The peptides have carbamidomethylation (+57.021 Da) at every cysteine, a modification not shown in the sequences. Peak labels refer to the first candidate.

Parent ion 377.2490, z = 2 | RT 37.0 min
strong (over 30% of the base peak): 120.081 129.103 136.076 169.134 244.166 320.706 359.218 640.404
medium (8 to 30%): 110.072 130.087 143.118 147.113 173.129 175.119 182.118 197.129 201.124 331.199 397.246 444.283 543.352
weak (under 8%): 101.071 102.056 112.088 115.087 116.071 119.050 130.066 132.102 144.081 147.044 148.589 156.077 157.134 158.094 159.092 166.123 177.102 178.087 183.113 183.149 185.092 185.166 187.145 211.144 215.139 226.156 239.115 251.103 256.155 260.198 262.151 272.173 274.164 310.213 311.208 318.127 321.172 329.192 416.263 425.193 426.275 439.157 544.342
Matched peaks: 320.71 = y6++, 129.10 = y1-H2O, 640.40 = y6, 244.17 = y2, 444.28 = y4, 147.11 = y1, 543.35 = y5, 130.09 = y1-NH3, 331.20 = y3, 397.25 = internal PVLS, 183.15 = a2, 211.14 = b2, 426.28 = y4-H2O, 226.16 = y2-H2O, 310.21 = b3
Suggested sequence: IPVLSPK
ID confidence: high
Other possibilities: n/a
PTMs: none
Backbone bonds with an ion: 6 of 6
Taxon: Homo sapiens
Observed mass: 752.483 Da

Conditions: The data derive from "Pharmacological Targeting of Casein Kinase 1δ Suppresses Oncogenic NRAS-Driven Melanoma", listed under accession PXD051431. organism=Homo sapiens. The study asks how oncogenic NRAS Q61 mutants are stabilised in melanoma and identifies CK1δ and the deubiquitinase USP46 as regulators. Tandem affinity purification coupled to mass spectrometry was used to find interactors of FLAG-S-tagged NRAS Q61R and USP46, compared with an empty vector control, in melanoma cells. Sample details: strain: SK-MEL-103; material: cells; treatment: bait: empty vector (FLAG-S); extract: tandem affinity purification (anti-FLAG then S-protein). The proteins underwent trypsin digestion. Run on Q Exactive, fragmented with HCD.